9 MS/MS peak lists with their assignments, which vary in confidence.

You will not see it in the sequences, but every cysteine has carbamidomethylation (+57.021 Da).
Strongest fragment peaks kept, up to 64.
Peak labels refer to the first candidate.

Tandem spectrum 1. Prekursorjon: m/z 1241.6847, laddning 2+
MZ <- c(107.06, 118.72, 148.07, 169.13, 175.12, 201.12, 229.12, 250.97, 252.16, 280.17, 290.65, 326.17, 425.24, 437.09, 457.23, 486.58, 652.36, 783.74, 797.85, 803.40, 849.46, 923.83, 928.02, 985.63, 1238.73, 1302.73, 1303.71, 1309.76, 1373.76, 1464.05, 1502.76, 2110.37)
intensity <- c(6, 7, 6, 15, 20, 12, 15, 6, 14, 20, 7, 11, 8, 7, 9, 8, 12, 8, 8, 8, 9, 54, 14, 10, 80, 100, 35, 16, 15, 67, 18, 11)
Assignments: {"y1": 175.12, "a2": 201.12, "b2": 229.12, "internal-VEP": 326.17, "internal-VVEP": 425.24, "b4": 457.23, "b8-18": 849.46, "y12-64": 1238.73, "y12": 1302.73, "y13-64": 1309.76, "y13": 1373.76}
Match: EVVEPVTILEAPPM[Oxidation]VVVGIVGYR, about even, 60%

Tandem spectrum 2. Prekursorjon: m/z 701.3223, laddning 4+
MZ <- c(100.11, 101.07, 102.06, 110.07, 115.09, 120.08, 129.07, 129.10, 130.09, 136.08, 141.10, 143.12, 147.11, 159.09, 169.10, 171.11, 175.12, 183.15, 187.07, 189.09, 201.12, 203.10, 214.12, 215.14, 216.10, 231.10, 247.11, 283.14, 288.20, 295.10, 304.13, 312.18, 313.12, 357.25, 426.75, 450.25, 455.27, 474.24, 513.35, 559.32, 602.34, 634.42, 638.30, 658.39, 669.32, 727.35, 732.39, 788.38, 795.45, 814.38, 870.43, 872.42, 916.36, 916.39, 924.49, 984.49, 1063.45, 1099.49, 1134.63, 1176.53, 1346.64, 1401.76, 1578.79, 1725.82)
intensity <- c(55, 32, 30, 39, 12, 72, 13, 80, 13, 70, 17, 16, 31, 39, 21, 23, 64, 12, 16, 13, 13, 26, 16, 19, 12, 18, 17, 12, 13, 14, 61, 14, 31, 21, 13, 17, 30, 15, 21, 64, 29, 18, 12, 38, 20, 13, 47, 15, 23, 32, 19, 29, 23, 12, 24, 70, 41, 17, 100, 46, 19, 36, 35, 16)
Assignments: {"imm Q": 101.07, "imm E": 102.06, "imm H": 110.07, "imm F": 120.08, "imm Y": 136.08, "imm W": 159.09, "y1": 175.12, "a2": 203.10, "b2": 231.10, "y2": 312.18, "y10^2": 638.30, "y5": 669.32, "y13^2": 788.38, "y15^2": 872.42, "y7": 916.39, "y8": 1063.45, "y9": 1176.53, "y11": 1346.64, "y15-18": 1725.82}
Match: TEWNSGPATDPATQAVLFSCGYHHR, highly likely, 90%
Modifications: only the fixed ones
Formula: C122H176N36O39S
Protein's organism: Trypanosoma brucei

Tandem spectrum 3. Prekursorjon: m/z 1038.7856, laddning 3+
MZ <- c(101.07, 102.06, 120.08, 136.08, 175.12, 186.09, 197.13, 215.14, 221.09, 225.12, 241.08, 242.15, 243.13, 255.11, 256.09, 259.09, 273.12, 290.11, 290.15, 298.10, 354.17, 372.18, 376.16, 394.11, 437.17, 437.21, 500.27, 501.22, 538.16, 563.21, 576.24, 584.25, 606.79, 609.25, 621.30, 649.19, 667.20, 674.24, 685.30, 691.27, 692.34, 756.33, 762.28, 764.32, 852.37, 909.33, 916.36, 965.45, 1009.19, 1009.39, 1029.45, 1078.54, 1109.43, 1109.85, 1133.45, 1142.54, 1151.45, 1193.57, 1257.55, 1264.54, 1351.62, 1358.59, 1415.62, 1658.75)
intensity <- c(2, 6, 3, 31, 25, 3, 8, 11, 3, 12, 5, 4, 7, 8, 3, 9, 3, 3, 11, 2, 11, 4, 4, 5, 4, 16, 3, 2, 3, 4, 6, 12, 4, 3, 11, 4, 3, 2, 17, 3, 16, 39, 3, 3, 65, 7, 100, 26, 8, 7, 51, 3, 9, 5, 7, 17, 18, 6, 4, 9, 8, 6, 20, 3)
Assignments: {"imm Q": 101.07, "a1": 102.06, "imm F": 120.08, "imm Y": 136.08, "y1": 175.12, "internal-QG": 186.09, "a2": 215.14, "internal-YG": 221.09, "b2-18": 225.12, "internal-EE-18": 241.08, "internal-IQ": 242.15, "b2": 243.13, "internal-EE": 259.09, "y2-17": 273.12, "y2": 290.15, "b3-18": 354.17, "b3": 372.18, "internal-M[Oxidation]MD": 394.11, "internal-YGTD": 437.17, "y3": 437.21, "b4": 501.22, "y4": 584.25, "y5-64": 621.30, "y5": 685.30, "y6": 756.33, "y7-64": 852.37, "y7": 916.36, "y8-64": 965.45, "y8": 1029.45, "y9-64": 1078.54, "b10-18": 1133.45, "y9": 1142.54, "b10": 1151.45, "y10-64": 1193.57, "y10": 1257.55, "b11": 1264.54, "y12": 1415.62, "y15-64": 1658.75}
Match: ELEEGSM[Oxidation]MDLIQGSYGTDLLCATM[Oxidation]FDR, about even, 50% or ELEEGSMM[Oxidation]DLIQGSYGTDLLCATM[Oxidation]FDR, about even, 50%
The site of the modification is ambiguous.
Protein's organism: Trypanosoma brucei

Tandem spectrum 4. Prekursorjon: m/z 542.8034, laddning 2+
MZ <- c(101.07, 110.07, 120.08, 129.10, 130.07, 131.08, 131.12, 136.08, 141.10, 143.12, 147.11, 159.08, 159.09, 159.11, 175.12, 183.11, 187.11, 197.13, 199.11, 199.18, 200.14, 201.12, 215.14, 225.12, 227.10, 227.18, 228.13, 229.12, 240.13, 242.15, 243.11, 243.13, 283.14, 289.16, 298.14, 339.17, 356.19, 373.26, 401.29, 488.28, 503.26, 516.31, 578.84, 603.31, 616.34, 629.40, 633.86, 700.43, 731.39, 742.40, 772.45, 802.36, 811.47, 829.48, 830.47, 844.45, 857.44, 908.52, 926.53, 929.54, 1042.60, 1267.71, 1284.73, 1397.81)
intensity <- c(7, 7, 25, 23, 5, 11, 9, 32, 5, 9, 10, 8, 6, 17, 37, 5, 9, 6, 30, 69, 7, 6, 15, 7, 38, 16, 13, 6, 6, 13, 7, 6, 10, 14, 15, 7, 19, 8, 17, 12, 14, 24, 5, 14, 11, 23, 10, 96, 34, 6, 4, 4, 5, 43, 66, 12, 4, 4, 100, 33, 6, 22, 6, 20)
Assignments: {"a2": 131.08, "b2": 159.08, "y1": 175.12, "a3": 228.13, "internal-PEA": 298.14, "y3": 401.29, "y4": 516.31, "y5": 629.40, "y6": 700.43, "y7-18": 811.47, "y7": 829.48, "y8-18": 908.52, "y8": 926.53}
Match: ASPEALDLLR, almost certain, 99%
Modifications: none
Formula: C47H81N13O16
Protein's organism: Trypanosoma brucei

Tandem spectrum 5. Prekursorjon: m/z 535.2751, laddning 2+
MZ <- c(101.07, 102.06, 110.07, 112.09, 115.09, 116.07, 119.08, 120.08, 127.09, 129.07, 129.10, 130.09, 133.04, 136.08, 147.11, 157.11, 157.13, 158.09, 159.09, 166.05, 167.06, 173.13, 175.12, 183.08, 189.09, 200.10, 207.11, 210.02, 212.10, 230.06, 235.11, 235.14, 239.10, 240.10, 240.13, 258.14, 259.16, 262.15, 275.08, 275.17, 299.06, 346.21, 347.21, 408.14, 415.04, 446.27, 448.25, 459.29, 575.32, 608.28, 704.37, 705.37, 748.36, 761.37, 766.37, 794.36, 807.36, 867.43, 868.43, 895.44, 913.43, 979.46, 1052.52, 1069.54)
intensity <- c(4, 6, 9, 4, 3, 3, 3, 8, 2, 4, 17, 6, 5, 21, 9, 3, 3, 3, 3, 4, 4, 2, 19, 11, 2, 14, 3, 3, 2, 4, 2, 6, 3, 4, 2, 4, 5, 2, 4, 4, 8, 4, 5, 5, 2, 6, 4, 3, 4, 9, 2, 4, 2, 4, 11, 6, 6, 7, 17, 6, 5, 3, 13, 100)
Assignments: {"imm E": 102.06, "imm R-17": 112.09, "imm F": 120.08, "imm Y": 136.08, "y1-18": 157.11, "y1-17": 158.09, "y1": 175.12, "b6-18": 748.36, "b6": 766.37, "a7": 867.43, "b7": 895.44, "y7": 913.43, "precursor": 1069.54}
Match: RFPTYTER, highly likely, 90%
Modifications: none
Formula: C48H72N14O14
Protein's organism: Trypanosoma brucei

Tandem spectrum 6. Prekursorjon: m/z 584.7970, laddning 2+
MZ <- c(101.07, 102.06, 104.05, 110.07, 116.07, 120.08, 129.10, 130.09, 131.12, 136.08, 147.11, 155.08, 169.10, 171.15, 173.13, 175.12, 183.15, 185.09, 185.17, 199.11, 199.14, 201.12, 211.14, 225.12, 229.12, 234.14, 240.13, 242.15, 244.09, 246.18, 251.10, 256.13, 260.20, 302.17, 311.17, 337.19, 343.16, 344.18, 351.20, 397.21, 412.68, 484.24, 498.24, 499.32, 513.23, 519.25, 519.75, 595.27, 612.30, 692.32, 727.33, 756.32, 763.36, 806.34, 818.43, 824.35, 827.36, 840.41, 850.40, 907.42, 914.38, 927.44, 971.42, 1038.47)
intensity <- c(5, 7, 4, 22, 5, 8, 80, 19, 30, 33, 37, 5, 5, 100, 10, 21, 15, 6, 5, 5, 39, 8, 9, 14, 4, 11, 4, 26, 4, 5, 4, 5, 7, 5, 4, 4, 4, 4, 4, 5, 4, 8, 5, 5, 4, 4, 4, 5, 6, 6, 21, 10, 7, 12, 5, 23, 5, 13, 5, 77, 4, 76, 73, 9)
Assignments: {"imm Q": 101.07, "y1-18": 129.10, "y1-17": 130.09, "imm Y": 136.08, "y1": 147.11, "b2-17": 225.12, "y2": 234.14, "b2": 242.15, "b3-18": 311.17, "y3": 397.21, "y4": 484.24, "y9-18^2": 519.25, "y5-17": 595.27, "y5": 612.30, "y6": 727.33, "y7": 840.41, "y8": 927.44, "y9-17": 1038.47}
Match: IQSIDQSYSK, almost certain, 99%
Modifications: none
Formula: C50H81N13O19
Protein's organism: Trypanosoma brucei

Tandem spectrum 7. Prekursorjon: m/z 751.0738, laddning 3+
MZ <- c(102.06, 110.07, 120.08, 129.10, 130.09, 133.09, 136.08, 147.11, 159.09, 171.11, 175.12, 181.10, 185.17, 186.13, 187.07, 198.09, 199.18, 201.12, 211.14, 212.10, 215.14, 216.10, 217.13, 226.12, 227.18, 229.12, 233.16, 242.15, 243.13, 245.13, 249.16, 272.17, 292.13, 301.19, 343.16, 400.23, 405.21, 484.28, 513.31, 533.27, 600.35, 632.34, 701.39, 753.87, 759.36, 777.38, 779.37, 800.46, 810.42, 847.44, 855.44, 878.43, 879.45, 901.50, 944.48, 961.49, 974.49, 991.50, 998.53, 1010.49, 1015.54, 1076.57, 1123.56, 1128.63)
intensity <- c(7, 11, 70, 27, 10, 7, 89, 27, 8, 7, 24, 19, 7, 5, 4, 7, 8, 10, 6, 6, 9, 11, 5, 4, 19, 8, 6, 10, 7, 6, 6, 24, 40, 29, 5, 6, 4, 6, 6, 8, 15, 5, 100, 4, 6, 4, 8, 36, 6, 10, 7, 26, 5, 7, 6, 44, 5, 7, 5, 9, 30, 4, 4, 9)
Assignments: {"imm Y": 136.08, "y1": 175.12, "internal-SQ-18": 198.09, "internal-LL-28": 199.18, "internal-TV": 201.12, "internal-SQ": 216.10, "internal-QP": 226.12, "internal-LL": 227.18, "internal-QL": 242.15, "y2": 272.17, "b2": 292.13, "y3": 400.23, "b3": 405.21, "y4": 513.31, "b4": 533.27, "y5": 600.35, "b5": 632.34, "y6": 701.39, "y7": 800.46, "b7": 847.44, "y8": 901.50, "y9-17": 998.53, "b8": 1010.49, "y9": 1015.54, "b9": 1123.56, "y10": 1128.63}
Match: YQLQVSQYLLNTVTSIQPR, almost certain, 99%
Modifications: none
Formula: C101H163N27O31
Protein's organism: Trypanosoma brucei

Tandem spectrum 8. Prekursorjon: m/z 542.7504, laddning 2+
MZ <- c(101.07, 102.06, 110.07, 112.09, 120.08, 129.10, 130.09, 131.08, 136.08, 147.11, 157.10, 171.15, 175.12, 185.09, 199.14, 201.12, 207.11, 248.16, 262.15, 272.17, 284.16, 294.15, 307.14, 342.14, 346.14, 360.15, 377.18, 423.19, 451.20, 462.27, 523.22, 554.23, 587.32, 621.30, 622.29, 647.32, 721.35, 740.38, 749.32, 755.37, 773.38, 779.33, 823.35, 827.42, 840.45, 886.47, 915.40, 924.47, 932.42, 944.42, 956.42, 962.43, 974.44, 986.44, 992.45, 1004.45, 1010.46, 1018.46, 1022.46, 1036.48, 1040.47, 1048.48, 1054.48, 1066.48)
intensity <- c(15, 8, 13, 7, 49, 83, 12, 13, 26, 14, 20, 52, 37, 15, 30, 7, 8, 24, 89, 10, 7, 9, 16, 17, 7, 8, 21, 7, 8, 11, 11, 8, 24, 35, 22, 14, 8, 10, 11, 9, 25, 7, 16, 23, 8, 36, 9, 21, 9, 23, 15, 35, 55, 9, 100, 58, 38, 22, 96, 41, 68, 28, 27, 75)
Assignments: {"imm E": 102.06, "imm F": 120.08, "y1-18": 129.10, "y1-17": 130.09, "y1": 147.11, "a2": 207.11, "y2": 307.14, "b3-18": 346.14, "y4": 523.22, "y5": 622.29, "y6": 721.35}
Match: FSEVVTDCK, highly likely, 90%
Modifications: only the fixed ones
Formula: C46H73N11O17S
Protein's organism: Trypanosoma brucei

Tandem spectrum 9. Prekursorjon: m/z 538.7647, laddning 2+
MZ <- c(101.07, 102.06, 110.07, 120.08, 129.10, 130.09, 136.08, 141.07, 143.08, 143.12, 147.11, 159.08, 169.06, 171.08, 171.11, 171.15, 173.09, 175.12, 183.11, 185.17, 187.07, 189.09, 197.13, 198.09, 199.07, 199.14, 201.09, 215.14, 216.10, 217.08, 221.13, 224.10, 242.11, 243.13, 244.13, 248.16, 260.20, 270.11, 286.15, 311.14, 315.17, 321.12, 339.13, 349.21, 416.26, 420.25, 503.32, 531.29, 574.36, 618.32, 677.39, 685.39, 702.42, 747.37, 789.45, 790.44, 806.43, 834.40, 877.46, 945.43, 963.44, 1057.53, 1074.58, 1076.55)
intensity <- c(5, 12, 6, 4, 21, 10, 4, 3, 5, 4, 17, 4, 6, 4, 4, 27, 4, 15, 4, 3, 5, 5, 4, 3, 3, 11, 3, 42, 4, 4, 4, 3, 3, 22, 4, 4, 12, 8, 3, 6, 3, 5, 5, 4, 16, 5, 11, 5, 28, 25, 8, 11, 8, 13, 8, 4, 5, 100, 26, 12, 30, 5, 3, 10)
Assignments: {"imm Q": 101.07, "imm E": 102.06, "y1": 175.12, "internal-ES-28": 189.09, "internal-ES-18": 199.07, "a2": 215.14, "internal-ES": 217.08, "b2": 243.13, "y2-17": 286.15, "y3": 416.26, "y4": 531.29, "y5": 618.32, "y6": 747.37, "y7": 834.40, "y8-18": 945.43, "y8": 963.44}
Match: IESESDLQR, almost certain, 99%
Modifications: none
Formula: C43H73N13O19
Protein's organism: Trypanosoma brucei

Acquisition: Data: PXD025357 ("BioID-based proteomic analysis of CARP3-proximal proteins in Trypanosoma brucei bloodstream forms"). The sample was sourced from Trypanosoma brucei. The proteins were cleaved with trypsin. MS instrument: Q Exactive. The software merged each recognised isotope cluster into one peak at charge 1.